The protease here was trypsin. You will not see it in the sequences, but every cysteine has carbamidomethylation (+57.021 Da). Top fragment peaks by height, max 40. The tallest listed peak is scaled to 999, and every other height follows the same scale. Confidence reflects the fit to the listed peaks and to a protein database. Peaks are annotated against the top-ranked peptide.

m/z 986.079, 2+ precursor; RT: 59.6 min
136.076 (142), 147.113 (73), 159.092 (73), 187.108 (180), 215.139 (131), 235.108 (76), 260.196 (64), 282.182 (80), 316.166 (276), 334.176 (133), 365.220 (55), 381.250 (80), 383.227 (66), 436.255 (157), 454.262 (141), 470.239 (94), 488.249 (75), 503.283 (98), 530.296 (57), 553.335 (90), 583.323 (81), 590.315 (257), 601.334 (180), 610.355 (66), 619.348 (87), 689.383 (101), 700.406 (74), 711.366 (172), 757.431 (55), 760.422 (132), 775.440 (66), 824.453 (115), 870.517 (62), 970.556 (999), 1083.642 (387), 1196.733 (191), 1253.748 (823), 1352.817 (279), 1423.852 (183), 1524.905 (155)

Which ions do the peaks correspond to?
147.113: y1 +K, 260.196: y2 +I, 503.283: y5 +GAD, 590.315: y6 +S, 689.383: y7 +V, 760.422: y8 +A, 970.556: y10 +PI, 1083.642: y11 +L, 1196.733: y12 +L, 1253.748: y13 +G, 1352.817: y14 +V, 1423.852: y15 +A, 1524.905: y16 +T, 235.108: b2 +FS, 334.176: b3 +V, 619.348: b6 +LTA, 775.440: b8 +VG, 316.166: b3-H2O, 530.296: b5-H2O, 601.334: b6-H2O, 700.406: b7-H2O, 757.431: b8-H2O, 870.517: b9-H2O, 187.108: internal SV, 215.139: internal LT, 282.182: internal PIA, 381.250: internal GLLP

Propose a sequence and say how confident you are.
FSVLTAVGLLPIAVSGADIK
Estimated probability: 99%
Other possibilities: -

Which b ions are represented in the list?
b2, b3, b6 and b8.